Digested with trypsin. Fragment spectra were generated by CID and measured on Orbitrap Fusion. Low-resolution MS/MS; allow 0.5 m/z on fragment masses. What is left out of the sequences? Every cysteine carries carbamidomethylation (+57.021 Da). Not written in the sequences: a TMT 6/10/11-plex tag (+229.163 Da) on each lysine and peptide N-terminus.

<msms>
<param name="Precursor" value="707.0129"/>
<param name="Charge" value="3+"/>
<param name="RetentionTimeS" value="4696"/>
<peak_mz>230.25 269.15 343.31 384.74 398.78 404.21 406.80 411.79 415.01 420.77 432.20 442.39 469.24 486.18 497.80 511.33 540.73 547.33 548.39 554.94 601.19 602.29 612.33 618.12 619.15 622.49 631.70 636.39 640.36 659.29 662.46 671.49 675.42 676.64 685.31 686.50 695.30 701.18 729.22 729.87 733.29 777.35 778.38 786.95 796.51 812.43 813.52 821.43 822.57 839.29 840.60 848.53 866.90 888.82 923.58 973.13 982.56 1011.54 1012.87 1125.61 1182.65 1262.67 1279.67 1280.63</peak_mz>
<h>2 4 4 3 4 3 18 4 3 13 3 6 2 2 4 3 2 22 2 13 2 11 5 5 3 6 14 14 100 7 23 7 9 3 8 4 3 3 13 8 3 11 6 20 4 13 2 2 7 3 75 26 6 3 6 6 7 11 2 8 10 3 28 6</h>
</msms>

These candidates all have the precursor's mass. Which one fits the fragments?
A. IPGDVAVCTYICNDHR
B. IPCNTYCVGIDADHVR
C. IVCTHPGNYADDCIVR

C, namely IVCTHPGNYADDCIVR.

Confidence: 0.99
Ion assignments: b1+ 343.31; b5++ 420.77; b2+ 442.39; y4+ 547.33; y4+ isotope 548.39; b9++ 636.39; y11++ 640.36; y5+ 662.46; a4+ 675.42; b11++ 729.22; y6+ 777.35; y6+ isotope 778.38; b12++ 786.95; b5-H2O+ 822.57; b5+ 840.60; y7+ 848.53; b13++ 866.90; b14++ 923.58; b15++ 973.13; y8+ 1011.54; y9+ 1125.61; y10+ 1182.65; y11-NH3+ 1262.67; y11+ 1279.67; y11+ isotope 1280.63